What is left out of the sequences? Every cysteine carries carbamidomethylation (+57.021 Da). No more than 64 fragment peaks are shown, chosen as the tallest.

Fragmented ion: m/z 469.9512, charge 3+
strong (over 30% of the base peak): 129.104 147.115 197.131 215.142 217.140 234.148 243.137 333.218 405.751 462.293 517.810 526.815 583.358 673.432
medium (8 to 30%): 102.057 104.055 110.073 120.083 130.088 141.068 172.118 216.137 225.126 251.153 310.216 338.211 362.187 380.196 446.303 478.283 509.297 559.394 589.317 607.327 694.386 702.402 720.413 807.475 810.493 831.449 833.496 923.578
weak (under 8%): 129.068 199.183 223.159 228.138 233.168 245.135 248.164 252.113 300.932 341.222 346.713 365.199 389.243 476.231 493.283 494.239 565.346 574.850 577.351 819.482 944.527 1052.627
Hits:
1. ELIELHNLLVSK | 99%
Mods: none | Elemental formula: C64H110N16O19 | Theoretical neutral mass: 1406.8133 Da | Error: +13.1 ppm | Share of listed intensity explained: 73% | Bond coverage: 10 of 11 | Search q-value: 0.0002 | Organism: Carnobacterium maltaromaticum
Fragment annotation: 102.06 = a1, 110.07 = imm. H, 129.10 = y1-H2O, 130.09 = y1-NH3, 147.12 = y1, 215.14 = a2, 216.14 = y2-H2O, 223.16 = int LH-CO, 225.13 = b2-H2O, 228.14 = int NL, 234.15 = y2, 243.14 = b2, 251.15 = int LH, 252.11 = int HN, 333.22 = y3, 338.21 = b3-H2O, 341.22 = int NLL, 362.19 = int ELH-H2O, 365.20 = int LHN, 380.20 = int ELH, 389.24 = y10 3+, 405.75 = y7 2+, 446.30 = y4, 462.29 = y8 2+, 478.28 = int LHNL, 493.28 = int IELH, 494.24 = int ELHN, 517.81 = y9-H2O 2+, 526.82 = y9 2+, 559.39 = y5, 574.85 = y10-NH3 2+, 583.36 = y10 2+, 673.43 = y6, 810.49 = y7, 831.45 = b7-H2O, 923.58 = y8, 944.53 = b8-H2O, 1052.63 = y9

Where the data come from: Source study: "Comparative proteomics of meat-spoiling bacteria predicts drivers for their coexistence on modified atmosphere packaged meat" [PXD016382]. Experimental condition: material: bacterial cells; medium: meat simulation medium; time: exponential growth phase. Enzyme used for proteolysis: trypsin. Tandem mass spectra were obtained on Q Exactive HF-X by means of HCD fragmentation.